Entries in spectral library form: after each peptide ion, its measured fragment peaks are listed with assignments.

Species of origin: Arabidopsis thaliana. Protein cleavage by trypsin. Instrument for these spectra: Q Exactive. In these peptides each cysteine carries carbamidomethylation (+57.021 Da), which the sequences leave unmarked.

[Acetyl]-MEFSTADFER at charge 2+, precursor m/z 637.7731
92.017	4	?
97.898	21	?
98.061	12	?
101.072	6	?
102.055	66	imm E
102.062	5	?
104.053	24	imm M
110.072	14	?
120.081	100	imm F
129.103	42	?
130.066	5	?
130.087	9	?
136.076	17	?
146.064	46	a1
147.113	9	?
155.082	5	int. TA-H2O
159.092	6	?
159.113	20	?
160.043	5	?
173.093	5	int. TA
174.059	79	b1
175.119	36	y1
178.054	13	?
183.150	5	?
187.109	9	?
187.144	8	?
189.087	7	int. ST
197.129	5	?
201.124	5	?
207.113	6	int. FS-CO
210.026	25	?
215.140	5	?
217.082	8	?
219.149	6	?
229.119	6	?
231.113	15	?
234.025	5	?
235.108	5	int. FS
244.093	5	?
249.123	22	int. EF-CO
259.108	7	int. EF-H2O
277.119	8	int. EF
303.101	64	b2
304.162	7	y2
346.141	8	?
395.181	10	?
429.178	5	?
450.170	12	b3
451.230	43	y3
506.255	5	?
566.259	28	y4
702.829	4	?
738.344	51	y6
739.338	9	?
784.382	5	?
789.353	16	?
792.402	5	?
807.364	8	y7-H2O
825.375	91	y7
854.424	4	?
954.421	5	?
972.439	41	y8
1083.448	5	?
1101.475	11	?
Confidence in the match: near certain, 99%

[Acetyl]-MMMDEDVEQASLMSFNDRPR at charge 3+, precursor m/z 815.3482
171.113	3	?
173.096	3	?
175.120	9	y1
178.054	19	?
187.091	11	?
187.108	4	?
210.026	46	?
212.022	4	?
217.081	5	int. DE-CO
222.593	3	?
235.094	13	?
239.097	4	?
245.078	3	int. DE
247.076	5	int. MD
272.172	8	y2
285.378	3	?
299.063	5	?
305.099	27	b2
311.875	4	?
355.071	15	?
360.105	7	int. DED
376.071	10	?
378.117	12	int. MMD
413.903	3	?
428.275	20	y3
436.139	4	b3
491.145	6	int. MDED
611.805	4	y10 2+
622.191	4	?
640.328	4	y5-NH3
656.396	3	?
711.356	17	y12 2+
724.385	4	?
775.875	23	y13 2+
825.410	41	y14 2+
874.418	8	y7-NH3
882.921	27	y15 2+
891.442	5	y7
938.443	8	y16-H2O 2+
947.442	34	y16 2+
995.969	5	?
996.446	6	y17-NH3 2+
1004.960	100	y17 2+
1006.443	5	?
1060.530	5	?
1061.481	8	y18-H2O 2+
1070.479	51	y18 2+
1123.892	4	?
1136.002	18	y19 2+
1278.137	4	?
1867.076	4	?
Confidence in the match: near certain, 99%